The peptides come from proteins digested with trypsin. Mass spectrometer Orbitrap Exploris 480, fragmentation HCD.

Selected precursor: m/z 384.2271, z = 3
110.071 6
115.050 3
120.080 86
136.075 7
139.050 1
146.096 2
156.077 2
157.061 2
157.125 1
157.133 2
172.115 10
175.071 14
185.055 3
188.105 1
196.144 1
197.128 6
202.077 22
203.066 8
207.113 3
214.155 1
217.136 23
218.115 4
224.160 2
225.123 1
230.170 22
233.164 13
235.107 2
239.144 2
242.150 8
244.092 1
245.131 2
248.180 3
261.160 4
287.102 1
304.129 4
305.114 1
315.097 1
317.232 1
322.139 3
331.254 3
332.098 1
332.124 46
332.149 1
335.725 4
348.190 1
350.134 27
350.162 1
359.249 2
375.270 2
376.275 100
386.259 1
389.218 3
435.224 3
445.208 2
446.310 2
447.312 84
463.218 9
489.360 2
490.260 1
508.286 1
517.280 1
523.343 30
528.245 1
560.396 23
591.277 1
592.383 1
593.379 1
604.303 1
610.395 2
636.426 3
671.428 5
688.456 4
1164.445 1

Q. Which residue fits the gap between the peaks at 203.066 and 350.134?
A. The match is phenylalanine (F): gap 147.068, residue mass 147.068.

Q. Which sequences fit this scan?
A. DSFIQLAK[TMT6plex]
Confidence: secure, 99%

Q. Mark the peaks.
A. 120.08 (Imm-F), 175.07 (a2), 185.06 (b2-H2O), 203.07 (b2), 207.11 (internal SF-CO), 214.16 (internal IQ-CO), 224.16 (y2(2+)), 230.17 (tag ion), 233.16 (internal FI-CO), 235.11 (internal SF), 242.15 (internal IQ), 261.16 (internal FI), 322.14 (a3), 332.12 (b3-H2O), 348.19 (internal SFI), 350.13 (b3), 359.25 (y1-NH3), 376.28 (y1), 389.22 (internal FIQ), 435.22 (a4), 445.21 (b4-H2O), 447.31 (y2), 463.22 (b4), 560.40 (y3), 591.28 (b5), 671.43 (y4-NH3), 688.46 (y4)

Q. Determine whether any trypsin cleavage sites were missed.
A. No missed sites.